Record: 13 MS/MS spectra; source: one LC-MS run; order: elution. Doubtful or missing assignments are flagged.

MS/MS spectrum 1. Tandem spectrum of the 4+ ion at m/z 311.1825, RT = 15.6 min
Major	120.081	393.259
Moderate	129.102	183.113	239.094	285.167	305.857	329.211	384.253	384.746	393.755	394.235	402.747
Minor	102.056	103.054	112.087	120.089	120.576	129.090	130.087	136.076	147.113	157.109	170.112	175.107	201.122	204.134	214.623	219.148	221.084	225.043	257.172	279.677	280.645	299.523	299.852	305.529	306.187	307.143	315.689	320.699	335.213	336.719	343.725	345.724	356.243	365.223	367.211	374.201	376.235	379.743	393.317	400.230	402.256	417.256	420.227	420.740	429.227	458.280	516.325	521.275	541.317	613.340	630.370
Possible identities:
1. RQVEVNVRNK	strong
Molecular formula: C51H92N20O16
Species: Mus musculus
Ions assigned: {"102.056": "Imm-E", "112.087": "Imm-R-NH3", "129.102": "y1-H2O", "130.087": "y1-NH3", "147.113": "y1", "257.172": "a2", "285.167": "b2", "315.689": "y5^2+", "356.243": "a3", "365.223": "y6^2+", "367.211": "b3-NH3", "400.230": "y3-NH3", "417.256": "y3", "420.740": "y7-H2O^2+", "516.325": "y4", "613.340": "y5-NH3", "630.370": "y5"}

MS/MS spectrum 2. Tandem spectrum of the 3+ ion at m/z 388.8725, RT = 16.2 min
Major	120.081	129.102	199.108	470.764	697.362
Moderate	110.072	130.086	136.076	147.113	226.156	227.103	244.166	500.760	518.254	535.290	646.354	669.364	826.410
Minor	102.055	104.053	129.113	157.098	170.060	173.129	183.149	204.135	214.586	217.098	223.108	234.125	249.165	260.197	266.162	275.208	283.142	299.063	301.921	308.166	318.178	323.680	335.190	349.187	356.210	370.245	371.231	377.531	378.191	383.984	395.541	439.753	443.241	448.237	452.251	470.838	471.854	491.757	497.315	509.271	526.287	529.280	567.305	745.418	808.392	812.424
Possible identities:
1. FNGTVKAENGK	very strong
Molecular formula: C50H81N15O17
Ions assigned: {"102.055": "Imm-E", "120.081": "Imm-F", "129.102": "y1-H2O", "130.086": "y1-NH3", "147.113": "y1", "204.135": "y2", "234.125": "a2", "318.178": "y3", "323.680": "y6^2+", "443.241": "y9-H2O^2+", "452.251": "y9^2+", "500.760": "y10-NH3^2+", "509.271": "y10^2+", "518.254": "y5", "646.354": "y6", "745.418": "y7"}

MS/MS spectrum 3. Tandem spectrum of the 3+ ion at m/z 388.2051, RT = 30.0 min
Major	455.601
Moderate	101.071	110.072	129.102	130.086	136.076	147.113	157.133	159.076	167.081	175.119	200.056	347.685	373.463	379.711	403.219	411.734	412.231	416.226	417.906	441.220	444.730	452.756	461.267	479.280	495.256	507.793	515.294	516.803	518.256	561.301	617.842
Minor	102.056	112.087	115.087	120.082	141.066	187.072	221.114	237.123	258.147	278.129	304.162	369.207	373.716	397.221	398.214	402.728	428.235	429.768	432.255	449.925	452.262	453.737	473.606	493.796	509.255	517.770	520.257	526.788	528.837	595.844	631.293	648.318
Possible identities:
1. RGTTVQLECR	strong
Molecular formula: C46H83N17O16S
Species: Mus musculus
Ions assigned: {"101.071": "Imm-Q", "102.056": "Imm-E", "112.087": "Imm-R-NH3", "175.119": "y1", "258.147": "b5^2+", "278.129": "y2", "398.214": "b4-H2O", "416.226": "b4", "515.294": "b5", "520.257": "y4", "631.293": "y5-NH3", "648.318": "y5"}

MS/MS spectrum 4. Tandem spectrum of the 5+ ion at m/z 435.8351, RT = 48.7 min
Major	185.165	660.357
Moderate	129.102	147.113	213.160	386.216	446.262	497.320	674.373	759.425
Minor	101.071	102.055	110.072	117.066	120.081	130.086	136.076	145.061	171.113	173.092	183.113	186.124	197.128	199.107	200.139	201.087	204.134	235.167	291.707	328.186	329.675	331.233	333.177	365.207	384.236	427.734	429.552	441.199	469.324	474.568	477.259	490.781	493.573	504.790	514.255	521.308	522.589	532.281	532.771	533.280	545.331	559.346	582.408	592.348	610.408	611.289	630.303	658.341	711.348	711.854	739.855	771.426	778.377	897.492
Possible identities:
1. GRVALLSGGGSGHEPAHAGFIGK	very strong
Molecular formula: C95H151N31O28
Species: Mus musculus
Ions assigned: {"102.055": "Imm-E", "110.072": "Imm-H", "120.081": "Imm-F", "129.102": "y1-H2O", "130.086": "y1-NH3", "147.113": "y1", "186.124": "y2-H2O", "204.134": "y2", "365.207": "y7^2+", "384.236": "b4", "469.324": "a5", "474.568": "y15^3+", "493.573": "y16^3+", "497.320": "b5", "521.308": "y5", "522.589": "y17^3+", "582.408": "a6", "592.348": "y6", "610.408": "b6", "711.348": "y15^2+", "711.854": "y15^2+ isotope", "739.855": "y16^2+", "897.492": "y9"}

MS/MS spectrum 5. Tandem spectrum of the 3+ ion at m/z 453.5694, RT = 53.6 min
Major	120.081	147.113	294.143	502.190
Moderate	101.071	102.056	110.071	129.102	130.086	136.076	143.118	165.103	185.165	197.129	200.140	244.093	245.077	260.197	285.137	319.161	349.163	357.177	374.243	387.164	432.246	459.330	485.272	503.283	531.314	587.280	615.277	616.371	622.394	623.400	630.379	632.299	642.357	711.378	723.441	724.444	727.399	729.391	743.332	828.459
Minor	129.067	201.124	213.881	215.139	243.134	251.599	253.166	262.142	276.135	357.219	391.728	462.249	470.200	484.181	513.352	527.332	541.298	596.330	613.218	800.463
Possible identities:
1. DDRDLQIENLK	very strong
Molecular formula: C56H95N17O22
Species: Mus musculus
Ions assigned: {"101.071": "Imm-Q", "102.056": "Imm-E", "129.102": "y1-H2O", "130.086": "y1-NH3", "147.113": "y1", "251.599": "b4^2+", "260.197": "y2", "357.177": "int. DLQ", "357.219": "y3-NH3", "374.243": "y3", "387.164": "b3", "484.181": "b4-H2O", "485.272": "y4-H2O", "502.190": "b4", "503.283": "y4", "587.280": "a5", "615.277": "b5", "616.371": "y5", "727.399": "y6-NH3", "743.332": "b6"}
Likely also present: LRSIGDSVVIGDK/3 at m/z 453.59, with y2 262.142, y3 319.161, y4 432.246, b5 527.332, y5 531.314, y6 630.379, b6 642.357, b7 729.391, b8 828.459

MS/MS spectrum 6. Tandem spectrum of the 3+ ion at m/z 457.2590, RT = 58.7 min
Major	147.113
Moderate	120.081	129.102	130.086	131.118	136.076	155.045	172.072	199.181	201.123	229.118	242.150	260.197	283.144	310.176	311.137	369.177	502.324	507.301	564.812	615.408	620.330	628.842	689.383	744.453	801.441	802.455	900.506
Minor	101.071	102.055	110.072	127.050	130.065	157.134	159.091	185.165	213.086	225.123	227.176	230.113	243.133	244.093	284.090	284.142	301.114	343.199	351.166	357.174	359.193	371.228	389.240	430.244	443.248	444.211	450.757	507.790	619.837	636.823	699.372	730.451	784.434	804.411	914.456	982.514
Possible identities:
1. LQDLVNRTPWK	very strong
Molecular formula: C62H100N18O17
Species: Mus musculus
Ions assigned: {"101.071": "Imm-Q", "129.102": "y1-H2O", "130.086": "y1-NH3", "147.113": "y1", "159.091": "Imm-W", "225.123": "b2-NH3", "242.150": "b2", "357.174": "b3", "430.244": "y3", "450.757": "y7^2+", "507.301": "y8^2+", "564.812": "y9^2+", "619.837": "y10-H2O^2+", "620.330": "y10-NH3^2+", "628.842": "y10^2+", "801.441": "y6", "900.506": "y7"}

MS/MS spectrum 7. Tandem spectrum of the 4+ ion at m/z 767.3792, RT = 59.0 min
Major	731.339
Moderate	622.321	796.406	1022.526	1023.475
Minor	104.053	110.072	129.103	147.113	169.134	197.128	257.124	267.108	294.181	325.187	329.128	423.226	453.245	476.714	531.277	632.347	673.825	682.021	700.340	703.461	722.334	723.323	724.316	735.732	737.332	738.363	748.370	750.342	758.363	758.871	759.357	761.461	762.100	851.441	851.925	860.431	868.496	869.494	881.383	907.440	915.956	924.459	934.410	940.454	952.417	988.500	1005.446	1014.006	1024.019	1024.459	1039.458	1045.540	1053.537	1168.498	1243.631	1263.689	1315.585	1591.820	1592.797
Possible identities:
1. EHPIESGMAAPVQQPCQPILNEQEHRK	strong
Molecular formula: C130H208N40O42S2
Species: Mus musculus
Ions assigned: {"104.053": "Imm-M", "110.072": "Imm-H", "129.103": "y1-H2O", "147.113": "y1", "267.108": "b2", "325.187": "int. PVQ", "329.128": "int. QPC", "453.245": "int. PVQQ", "476.714": "b9^2+", "531.277": "y13^3+", "632.347": "y10^2+", "682.021": "y17^3+", "738.363": "b14^2+", "750.342": "b7", "796.406": "y13^2+", "851.441": "y14-H2O^2+", "851.925": "y14-NH3^2+", "860.431": "y14^2+", "881.383": "b8", "915.956": "y15-NH3^2+", "924.459": "y15^2+", "934.410": "b9-H2O", "940.454": "y7", "952.417": "b9", "1005.446": "b10-H2O", "1014.006": "y17-NH3^2+", "1022.526": "y17^2+", "1023.475": "b10", "1053.537": "y8", "1263.689": "y10", "1591.820": "y13"}

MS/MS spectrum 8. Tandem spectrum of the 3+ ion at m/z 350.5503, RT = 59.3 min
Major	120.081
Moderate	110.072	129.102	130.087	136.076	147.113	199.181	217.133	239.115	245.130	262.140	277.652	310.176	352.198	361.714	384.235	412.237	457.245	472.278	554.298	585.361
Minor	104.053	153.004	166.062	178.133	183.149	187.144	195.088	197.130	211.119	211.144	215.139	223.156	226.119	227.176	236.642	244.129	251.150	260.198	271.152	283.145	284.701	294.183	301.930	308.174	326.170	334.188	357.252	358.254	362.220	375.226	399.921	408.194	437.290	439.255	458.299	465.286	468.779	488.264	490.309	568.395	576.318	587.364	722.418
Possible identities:
1. LLTHLPLDK	very strong
Molecular formula: C49H84N12O13
Species: Mus musculus
Ions assigned: {"110.072": "Imm-H", "129.102": "y1-H2O", "130.087": "y1-NH3", "147.113": "y1", "199.181": "a2", "227.176": "b2", "236.642": "y4^2+", "244.129": "y2-H2O", "262.140": "y2", "326.170": "int. PLD", "334.188": "int. LTH-H2O", "352.198": "int. LTH", "361.714": "y6^2+", "375.226": "y3", "412.237": "y7^2+", "437.290": "a4", "439.255": "int. LPLD", "465.286": "b4", "468.779": "y8^2+", "472.278": "y4", "585.361": "y5", "722.418": "y6"}

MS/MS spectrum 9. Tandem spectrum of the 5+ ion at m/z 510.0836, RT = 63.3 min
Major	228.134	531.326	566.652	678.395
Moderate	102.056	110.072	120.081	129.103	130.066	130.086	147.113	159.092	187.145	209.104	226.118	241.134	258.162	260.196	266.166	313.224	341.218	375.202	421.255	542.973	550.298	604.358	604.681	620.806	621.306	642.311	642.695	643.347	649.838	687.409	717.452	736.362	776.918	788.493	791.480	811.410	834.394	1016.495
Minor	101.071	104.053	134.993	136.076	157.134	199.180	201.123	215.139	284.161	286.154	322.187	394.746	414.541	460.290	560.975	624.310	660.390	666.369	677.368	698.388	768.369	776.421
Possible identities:
1. HALVEADIAIQAERVRGVNASAQK	strong
Molecular formula: C108H184N36O35
Species: Mus musculus
Ions assigned: {"101.071": "Imm-Q", "102.056": "Imm-E", "110.072": "Imm-H", "129.103": "y1-H2O", "130.086": "y1-NH3", "147.113": "y1", "209.104": "b2", "322.187": "b3", "421.255": "b4", "542.973": "y15^3+", "550.298": "b5", "566.652": "y16^3+", "642.695": "y18^3+", "666.369": "y19^3+", "736.362": "b7"}

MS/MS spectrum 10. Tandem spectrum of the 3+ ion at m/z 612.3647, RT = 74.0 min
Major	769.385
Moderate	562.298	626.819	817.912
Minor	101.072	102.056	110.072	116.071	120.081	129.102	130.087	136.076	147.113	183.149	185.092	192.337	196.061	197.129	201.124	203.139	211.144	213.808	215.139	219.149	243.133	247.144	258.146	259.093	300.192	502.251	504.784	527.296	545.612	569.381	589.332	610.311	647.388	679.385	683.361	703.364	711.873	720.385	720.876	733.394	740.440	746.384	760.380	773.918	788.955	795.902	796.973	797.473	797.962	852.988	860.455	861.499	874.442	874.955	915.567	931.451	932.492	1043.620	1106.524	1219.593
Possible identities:
1. LELSVHLQPITRSTLK	strong
Molecular formula: C82H143N23O24
Species: Mus musculus
Ions assigned: {"101.072": "Imm-Q", "102.056": "Imm-E", "110.072": "Imm-H", "129.102": "y1-H2O", "130.087": "y1-NH3", "147.113": "y1", "215.139": "a2", "243.133": "b2", "647.388": "y11^2+", "679.385": "b6", "740.440": "y13^2+", "796.973": "y14^2+", "797.473": "y14^2+ isotope", "852.988": "y15-NH3^2+", "861.499": "y15^2+", "915.567": "y8", "1043.620": "y9"}

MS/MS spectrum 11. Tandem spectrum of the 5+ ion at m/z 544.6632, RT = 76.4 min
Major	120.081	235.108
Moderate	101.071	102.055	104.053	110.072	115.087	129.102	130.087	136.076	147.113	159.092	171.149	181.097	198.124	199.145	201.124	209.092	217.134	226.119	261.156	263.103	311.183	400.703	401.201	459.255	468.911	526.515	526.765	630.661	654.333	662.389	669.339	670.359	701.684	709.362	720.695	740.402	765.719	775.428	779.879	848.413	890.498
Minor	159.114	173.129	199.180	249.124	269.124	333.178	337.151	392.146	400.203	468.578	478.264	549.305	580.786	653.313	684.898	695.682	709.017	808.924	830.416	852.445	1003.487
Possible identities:
1. DFEPQPGNMSHPRPWLGLDHFNK	strong
Molecular formula: C123H175N35O34S
Species: Mus musculus
Ions assigned: {"101.071": "Imm-Q", "102.055": "Imm-E", "104.053": "Imm-M", "110.072": "Imm-H", "120.081": "Imm-F", "129.102": "y1-H2O", "130.087": "y1-NH3", "147.113": "y1", "159.092": "Imm-W", "235.108": "a2", "261.156": "y2", "263.103": "b2", "269.124": "int. PGN", "392.146": "b3", "669.339": "y17^3+", "701.684": "y18^3+", "740.402": "y12^2+", "808.924": "y13^2+", "830.416": "y7", "852.445": "y14^2+", "1003.487": "y17^2+"}

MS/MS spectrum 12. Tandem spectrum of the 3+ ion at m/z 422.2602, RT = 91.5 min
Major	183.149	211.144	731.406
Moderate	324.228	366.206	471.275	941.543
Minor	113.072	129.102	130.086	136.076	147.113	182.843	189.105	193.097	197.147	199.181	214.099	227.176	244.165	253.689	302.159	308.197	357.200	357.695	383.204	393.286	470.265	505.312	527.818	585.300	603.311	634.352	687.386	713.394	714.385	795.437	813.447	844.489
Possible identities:
1. LLPPQEILVDK	moderate
Ions assigned: {"129.102": "y1-H2O", "130.086": "y1-NH3", "147.113": "y1", "199.181": "a2", "227.176": "b2", "324.228": "b3", "471.275": "y8^2+", "844.489": "y7", "941.543": "y8"}

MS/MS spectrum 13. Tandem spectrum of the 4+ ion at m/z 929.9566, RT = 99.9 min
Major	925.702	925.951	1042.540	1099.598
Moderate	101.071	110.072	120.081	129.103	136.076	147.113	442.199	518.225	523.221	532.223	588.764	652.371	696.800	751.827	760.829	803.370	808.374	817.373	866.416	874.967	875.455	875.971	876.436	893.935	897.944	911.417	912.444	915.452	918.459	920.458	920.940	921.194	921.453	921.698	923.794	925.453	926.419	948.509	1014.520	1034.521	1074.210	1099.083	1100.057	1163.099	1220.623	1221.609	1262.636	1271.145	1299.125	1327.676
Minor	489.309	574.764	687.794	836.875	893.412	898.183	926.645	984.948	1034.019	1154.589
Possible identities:
1. EGSSHNWQHITDQIGMFCFTGLKPEQVERLTK	strong
Molecular formula: C163H250N46O50S2
Species: Mus musculus
Ions assigned: {"101.071": "Imm-Q", "110.072": "Imm-H", "120.081": "Imm-F", "129.103": "y1-H2O", "147.113": "y1", "523.221": "b9-H2O^2+", "532.223": "b9^2+", "588.764": "b10^2+", "687.794": "b12-H2O^2+", "696.800": "b12^2+", "751.827": "b13-H2O^2+", "760.829": "b13^2+", "808.374": "b14-H2O^2+", "817.373": "b14^2+", "836.875": "b15-H2O^2+", "874.967": "y15^2+", "925.453": "parent-H2O^4+", "925.702": "parent-NH3^4+", "925.951": "parent-NH3^4+ isotope", "948.509": "y16^2+", "984.948": "b17^2+", "1034.019": "y18-NH3^2+", "1034.521": "y18-NH3^2+ isotope", "1042.540": "y18^2+", "1099.083": "y19^2+", "1154.589": "y20-NH3^2+", "1163.099": "y20^2+", "1220.623": "y21^2+", "1262.636": "y22-NH3^2+", "1271.145": "y22^2+", "1327.676": "y23^2+"}

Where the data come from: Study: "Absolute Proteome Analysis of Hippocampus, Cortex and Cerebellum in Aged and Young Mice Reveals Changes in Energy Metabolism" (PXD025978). The origin of the sample is Mus musculus. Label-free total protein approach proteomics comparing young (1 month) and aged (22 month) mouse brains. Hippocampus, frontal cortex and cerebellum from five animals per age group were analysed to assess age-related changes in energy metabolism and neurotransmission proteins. Sample conditions: strain: C57BL/10J; extract: SDS lysate, MED FASP LysC and trypsin digest. enzyme=trypsin. The mass spectrometer used was Q Exactive HF, with HCD as the fragmentation method.